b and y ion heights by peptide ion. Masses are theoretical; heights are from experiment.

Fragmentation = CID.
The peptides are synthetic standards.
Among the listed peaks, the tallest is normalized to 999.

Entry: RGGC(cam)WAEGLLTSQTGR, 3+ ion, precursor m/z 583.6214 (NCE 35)
175.119 15 y1
216.095 11 b4 2+
231.127 15 y4 2+
232.140 86 y2
271.151 4 b3
274.643 10 y5 2+
309.134 16 b5 2+
325.167 31 y6 2+
333.188 300 y3
344.653 74 b6 2+
381.709 110 y7 2+
409.174 46 b7 2+
431.182 22 b4
437.685 94 b8 2+
438.251 25 y8 2+
461.247 363 y4
466.762 35 y9 2+
494.227 531 b9 2+
531.283 72 y10 2+
548.279 454 y5
550.769 999 b10 2+
601.293 624 b11 2+
617.261 47 b5
644.809 189 b12 2+
649.326 589 y6
688.298 56 b6
708.838 608 b13 2+
759.362 527 b14 2+
762.410 199 y7
768.367 32 y14 2+
787.873 95 b15 2+
817.341 92 b7
874.362 119 b8
875.495 48 y8
932.516 13 y9
987.447 200 b9
1061.559 12 y10
1100.531 48 b10
1201.578 4 b11

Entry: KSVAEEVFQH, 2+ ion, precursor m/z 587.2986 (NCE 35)
216.134 25 b2
258.145 11 b5 2+
284.135 44 y2
315.203 38 b3
330.161 11 y5 2+
372.200 4 b7 2+
386.240 83 b4
430.201 4 y7 2+
431.204 256 y3
445.735 15 b8 2+
479.735 17 y8 2+
509.764 14 b9 2+
515.282 123 b5
523.251 3 y9 2+
530.272 176 y4
644.325 114 b6
659.315 215 y5
743.393 284 b7
788.357 209 y6
859.394 336 y7
890.462 265 b8
958.463 214 y8
1018.520 999 b9
1045.495 585 y9

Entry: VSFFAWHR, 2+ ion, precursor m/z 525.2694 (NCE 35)
175.119 86 y1
187.108 38 b2
285.151 14 y4 2+
312.178 176 y2
334.176 57 b3
358.685 164 y5 2+
432.219 999 y6 2+
438.214 10 b7 2+
475.735 745 y7 2+
481.245 93 b4
498.257 489 y3
552.282 43 b5
569.294 624 y4
716.363 571 y5
738.361 29 b6
863.431 290 y6
875.420 133 b7
950.463 85 y7

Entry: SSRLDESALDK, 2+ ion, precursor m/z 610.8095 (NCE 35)
175.071 4 b2
262.140 339 y2
267.150 1 y5 2+
331.172 45 b3
344.667 16 b6 2+
375.224 125 y3
388.183 14 b7 2+
423.701 24 b8 2+
444.257 31 b4
446.261 72 y4
480.243 13 b9 2+
523.777 46 y9 2+
533.293 290 y5
537.757 14 b10 2+
559.283 675 b5
567.293 51 y10 2+
662.336 430 y6
688.326 375 b6
775.358 138 b7
777.362 106 y7
846.395 588 b8
890.447 114 y8
959.479 886 b9
1046.548 6 y9
1074.506 999 b10